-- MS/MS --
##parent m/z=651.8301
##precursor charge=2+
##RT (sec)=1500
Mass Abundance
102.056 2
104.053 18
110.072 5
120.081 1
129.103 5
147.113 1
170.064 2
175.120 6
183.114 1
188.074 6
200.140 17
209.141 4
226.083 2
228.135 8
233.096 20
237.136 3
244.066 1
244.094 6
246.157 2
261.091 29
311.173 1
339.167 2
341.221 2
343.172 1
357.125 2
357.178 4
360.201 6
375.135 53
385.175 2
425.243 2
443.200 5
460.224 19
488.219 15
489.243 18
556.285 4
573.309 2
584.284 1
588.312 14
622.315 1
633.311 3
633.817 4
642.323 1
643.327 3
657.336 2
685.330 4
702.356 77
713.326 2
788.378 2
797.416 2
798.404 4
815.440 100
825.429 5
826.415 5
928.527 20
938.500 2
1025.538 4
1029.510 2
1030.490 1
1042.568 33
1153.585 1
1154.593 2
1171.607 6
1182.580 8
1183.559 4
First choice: MENIINVENAR (prob. 99%)
Calculated mass: 1301.6398 Da; Error: +4.5 ppm; Backbone bonds with an ion: 10 of 10; Order not fixed by the main ion series: none
Annotated peaks: 815.440 is y7, 702.356 is y6, 375.135 is b3, 1042.568 is y9, 261.091 is b2, 233.096 is a2, 928.527 is y8, 460.224 is a4, 489.243 is y4, 104.053 is imm. M, 200.140 is int. NI-CO, 488.219 is b4, 588.312 is y5, 228.135 is int. NI, 360.201 is y3, 244.094 is int. EN, 1171.607 is y10, 175.120 is y1, 685.330 is y6-NH3, 1025.538 is y9-NH3, 357.178 is int. ENI, 246.157 is y2, 226.083 is int. EN-H2O, 357.125 is b3-H2O, 341.221 is int. NII, 339.167 is int. ENI-H2O, 1154.593 is y10-NH3, 102.056 is imm. E, 343.172 is y3-NH3

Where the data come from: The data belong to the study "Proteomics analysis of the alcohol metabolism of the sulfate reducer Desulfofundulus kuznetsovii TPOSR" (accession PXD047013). Sample: Desulfofundulus sp. TPOSR. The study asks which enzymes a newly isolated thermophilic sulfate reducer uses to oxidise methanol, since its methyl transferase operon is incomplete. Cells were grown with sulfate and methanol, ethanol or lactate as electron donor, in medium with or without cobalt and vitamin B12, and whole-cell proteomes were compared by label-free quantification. The sample: strain: TPOSR (DSM 110707); genome: GCF_011393055.1; material: cells; treatment: lactate (20 mM) as electron donor; time: mid-exponential phase. Enzyme used for proteolysis: trypsin. Run on Orbitrap Exploris 480, fragmented with HCD.